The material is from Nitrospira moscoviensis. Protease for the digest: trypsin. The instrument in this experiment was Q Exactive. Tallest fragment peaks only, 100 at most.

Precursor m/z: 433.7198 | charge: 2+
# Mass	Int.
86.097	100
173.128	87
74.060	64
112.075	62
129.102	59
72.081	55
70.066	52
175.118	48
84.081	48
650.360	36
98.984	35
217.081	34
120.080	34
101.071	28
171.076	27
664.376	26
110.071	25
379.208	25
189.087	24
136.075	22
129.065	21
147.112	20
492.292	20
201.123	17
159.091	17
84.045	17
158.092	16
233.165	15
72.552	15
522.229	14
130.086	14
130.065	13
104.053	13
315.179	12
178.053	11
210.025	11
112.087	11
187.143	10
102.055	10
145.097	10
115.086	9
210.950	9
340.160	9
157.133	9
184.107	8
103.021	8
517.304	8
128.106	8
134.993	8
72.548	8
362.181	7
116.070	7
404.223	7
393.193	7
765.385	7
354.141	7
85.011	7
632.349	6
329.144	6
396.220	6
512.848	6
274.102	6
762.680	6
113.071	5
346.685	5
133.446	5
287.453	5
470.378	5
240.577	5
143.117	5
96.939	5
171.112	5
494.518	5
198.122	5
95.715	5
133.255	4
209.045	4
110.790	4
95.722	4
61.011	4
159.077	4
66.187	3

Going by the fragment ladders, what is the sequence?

Precursor m/z = 433.7198, charge = 2+, neutral mass = 865.425 Da.

y series, read from the C-terminus, starting from water plus a proton (19.018):
y1 175.118: +156.100 = R
y3 379.208: +204.090 = a mass that would fit F + G
y4 492.292: +113.084 = L/I
y6 650.360: +158.068 = a mass that would fit A + S, or G + T
y7 765.385: +115.025 = D
Whole peptide (MH+) minus the last y ion: 101.05 = T

Series: b; read from: N-terminus; start: a proton (1.007):
b2 217.081: +216.074 = a mass that would fit C + L/I, or D + T, or E + S
b3 274.102: +57.021 = G

Across the two ladders, b 274.102 to the complement of y 492.292: 101.05 = T

So far the sequence reads TDGTL{204.090}R, with masses in place of the unread parts. L = Leu or Ile.

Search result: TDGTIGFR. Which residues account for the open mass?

204.090 Da is GF, whose residues add up to 204.090.
Total: 865.429 Da calculated, 865.425 Da from the precursor.

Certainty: confident, 99%
Labelled peaks: a1 = 74.060; immonium L/I = 86.097; immonium R-NH3 = 112.087; immonium F = 120.080; y1-NH3 = 158.092; y1 = 175.118; a2 = 189.087; b2 = 217.081; b3 = 274.102; y3-NH3 = 362.181; y3 = 379.208; y4 = 492.292; y6-H2O = 632.349; y6 = 650.360; y7 = 765.385